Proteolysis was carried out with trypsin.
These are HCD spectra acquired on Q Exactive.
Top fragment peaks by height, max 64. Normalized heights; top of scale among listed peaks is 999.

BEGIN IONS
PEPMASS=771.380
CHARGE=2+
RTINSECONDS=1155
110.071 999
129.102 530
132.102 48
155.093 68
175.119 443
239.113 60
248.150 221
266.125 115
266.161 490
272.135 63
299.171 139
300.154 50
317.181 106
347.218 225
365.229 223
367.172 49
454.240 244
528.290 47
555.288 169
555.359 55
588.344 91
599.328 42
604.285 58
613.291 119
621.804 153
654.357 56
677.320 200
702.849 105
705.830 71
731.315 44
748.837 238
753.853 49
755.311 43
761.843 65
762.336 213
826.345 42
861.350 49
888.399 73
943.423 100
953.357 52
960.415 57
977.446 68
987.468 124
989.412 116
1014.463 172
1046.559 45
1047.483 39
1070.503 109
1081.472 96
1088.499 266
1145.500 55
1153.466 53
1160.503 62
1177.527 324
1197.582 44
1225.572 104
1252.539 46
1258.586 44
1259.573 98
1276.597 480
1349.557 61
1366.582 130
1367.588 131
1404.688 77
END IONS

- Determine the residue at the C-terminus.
  Leucine or isoleucine (L/I)

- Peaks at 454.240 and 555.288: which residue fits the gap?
  The gap is 101.048, which matches threonine (T), residue mass 101.048.

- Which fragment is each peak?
  132.102  y1 +L
317.181  y3 +QG
454.240  y4 +H
555.288  y5 +T
654.357  y6 +V
943.423  y8 +C[+57.0215]E
1014.463  y9 +A
1177.527  y10 +Y
1276.597  y11 +V
1404.688  y12 +K
702.849  y12++
266.161  b2 +HK
365.229  b3 +V
528.290  b4 +Y
599.328  b5 +A
888.399  b7 +C[+57.0215]E
987.468  b8 +V
1225.572  b10 +TH
613.291  b10++
677.320  b11++ +Q
705.830  b12++ +G
299.171  y3-H2O
300.154  y3-NH3
1160.503  y10-NH3
1258.586  y11-H2O
1259.573  y11-NH3
248.150  b2-H2O
347.218  b3-H2O
1070.503  b9-H2O
604.285  b10-H2O++
1197.582  a10
239.113  internal TH
266.125  internal HQ
367.172  internal THQ
110.071  imm H

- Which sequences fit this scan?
  HKVYAC[+57.0215]EVTHQGL (99%)